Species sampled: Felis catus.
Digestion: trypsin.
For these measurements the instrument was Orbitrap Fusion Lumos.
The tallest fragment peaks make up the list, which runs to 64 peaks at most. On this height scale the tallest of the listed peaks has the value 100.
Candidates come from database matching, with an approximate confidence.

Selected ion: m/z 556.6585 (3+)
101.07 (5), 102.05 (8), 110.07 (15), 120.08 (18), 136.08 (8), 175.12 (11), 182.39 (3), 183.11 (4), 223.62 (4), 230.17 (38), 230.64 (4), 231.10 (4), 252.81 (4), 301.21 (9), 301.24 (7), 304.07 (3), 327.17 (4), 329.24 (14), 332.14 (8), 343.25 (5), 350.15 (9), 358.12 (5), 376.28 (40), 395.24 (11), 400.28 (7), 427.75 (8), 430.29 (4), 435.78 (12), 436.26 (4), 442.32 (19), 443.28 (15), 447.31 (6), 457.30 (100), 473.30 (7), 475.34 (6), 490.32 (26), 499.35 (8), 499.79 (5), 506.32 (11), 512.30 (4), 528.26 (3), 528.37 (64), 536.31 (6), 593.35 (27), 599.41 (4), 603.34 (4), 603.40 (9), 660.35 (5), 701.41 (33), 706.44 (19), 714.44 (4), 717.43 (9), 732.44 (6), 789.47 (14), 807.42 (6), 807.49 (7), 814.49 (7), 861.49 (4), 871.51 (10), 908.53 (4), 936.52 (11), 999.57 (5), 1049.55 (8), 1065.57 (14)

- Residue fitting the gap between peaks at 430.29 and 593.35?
  Observed difference: 163.06. Matching residue: tyrosine (Y). Residue mass: 163.06.

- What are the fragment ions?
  [(376.28, "y1 +K(+229.16)"), (490.32, "y2 +N"), (603.40, "y3 +L"), (732.44, "y4 +E"), (861.49, "y5 +E"), (329.24, "b1 +(+229.16)-V"), (430.29, "b2 +T"), (593.35, "b3 +Y"), (706.44, "b4 +L"), (807.49, "b5 +T"), (936.52, "b6 +E"), (1065.57, "b7 +E"), (473.30, "y2-NH3"), (714.44, "y4-H2O"), (789.47, "b5-H2O"), (301.24, "a1"), (908.53, "a6"), (102.05, "imm E"), (136.08, "imm Y"), (230.17, "intact tag")]

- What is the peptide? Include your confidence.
  (+229.16)-VTYLTEELNK(+229.16) [0.99]